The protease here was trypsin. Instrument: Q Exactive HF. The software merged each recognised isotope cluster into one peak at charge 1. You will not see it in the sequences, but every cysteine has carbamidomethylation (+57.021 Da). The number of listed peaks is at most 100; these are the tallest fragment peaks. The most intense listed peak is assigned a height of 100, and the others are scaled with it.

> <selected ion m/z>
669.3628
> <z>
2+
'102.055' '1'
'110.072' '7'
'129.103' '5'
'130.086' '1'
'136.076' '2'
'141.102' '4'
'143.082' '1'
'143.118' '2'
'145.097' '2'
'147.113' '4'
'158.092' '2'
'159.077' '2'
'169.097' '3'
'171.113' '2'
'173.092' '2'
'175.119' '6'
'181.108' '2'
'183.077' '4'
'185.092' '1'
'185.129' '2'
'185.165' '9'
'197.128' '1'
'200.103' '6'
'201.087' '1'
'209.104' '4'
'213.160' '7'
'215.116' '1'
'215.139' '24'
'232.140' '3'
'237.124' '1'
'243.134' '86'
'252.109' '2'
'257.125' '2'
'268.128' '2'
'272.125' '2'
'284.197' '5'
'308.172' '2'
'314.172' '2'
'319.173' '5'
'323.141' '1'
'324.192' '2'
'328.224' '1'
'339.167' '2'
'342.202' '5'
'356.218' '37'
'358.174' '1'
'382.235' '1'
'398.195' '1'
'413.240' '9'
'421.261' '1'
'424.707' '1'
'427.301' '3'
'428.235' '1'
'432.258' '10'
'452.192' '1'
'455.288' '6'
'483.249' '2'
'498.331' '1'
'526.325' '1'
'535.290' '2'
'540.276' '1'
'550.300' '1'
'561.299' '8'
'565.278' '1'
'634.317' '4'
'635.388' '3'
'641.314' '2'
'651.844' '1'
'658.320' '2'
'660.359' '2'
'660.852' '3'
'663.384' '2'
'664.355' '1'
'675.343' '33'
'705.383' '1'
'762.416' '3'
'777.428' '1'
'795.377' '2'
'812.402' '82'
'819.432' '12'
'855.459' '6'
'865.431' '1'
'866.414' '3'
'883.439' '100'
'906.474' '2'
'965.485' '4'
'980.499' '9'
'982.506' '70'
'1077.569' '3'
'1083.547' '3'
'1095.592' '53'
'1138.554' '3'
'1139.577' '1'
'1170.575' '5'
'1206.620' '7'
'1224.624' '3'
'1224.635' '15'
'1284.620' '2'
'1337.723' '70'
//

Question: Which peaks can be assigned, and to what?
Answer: 175.119 is y1 +R | 232.140 is y2 +G | 319.173 is y3 +S | 432.258 is y4 +L | 561.299 is y5 +E | 675.343 is y6 +N | 812.402 is y7 +H | 883.439 is y8 +A | 982.506 is y9 +V | 1095.592 is y10 +I | 1224.635 is y11 +E | 243.134 is b2 +IE | 356.218 is b3 +I | 455.288 is b4 +V | 526.325 is b5 +A | 663.384 is b6 +H | 777.428 is b7 +N | 906.474 is b8 +E | 158.092 is y1-17 | 215.116 is y2-17 | 658.320 is y6-17 | 795.377 is y7-17 | 398.195 is y7-17^2 | 865.431 is y8-18 | 866.414 is y8-17 | 965.485 is y9-17 | 483.249 is y9-17^2 | 1206.620 is y11-18 | 215.139 is a2 | 328.224 is a3 | 498.331 is a5 | 635.388 is a6 | 660.359 is precursor-18^2 | 660.852 is precursor-17^2 | 1337.723 is precursor | 143.118 is internal-VA-28 | 171.113 is internal-VA | 181.108 is internal-AH-28 | 185.165 is internal-IV-28 | 209.104 is internal-AH | 213.160 is internal-IV | 252.109 is internal-HN | 284.197 is internal-IVA | 308.172 is internal-VAH | 324.192 is internal-EIV-18 | 342.202 is internal-EIV | 413.240 is internal-EIVA | 452.192 is internal-AHNE | 102.055 is immonium E | 110.072 is immonium H

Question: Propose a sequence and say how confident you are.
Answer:
1. IEIVAHNELSGR [99%]

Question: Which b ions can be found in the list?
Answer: b2, b3, b4, b5, b6, b7 and b8.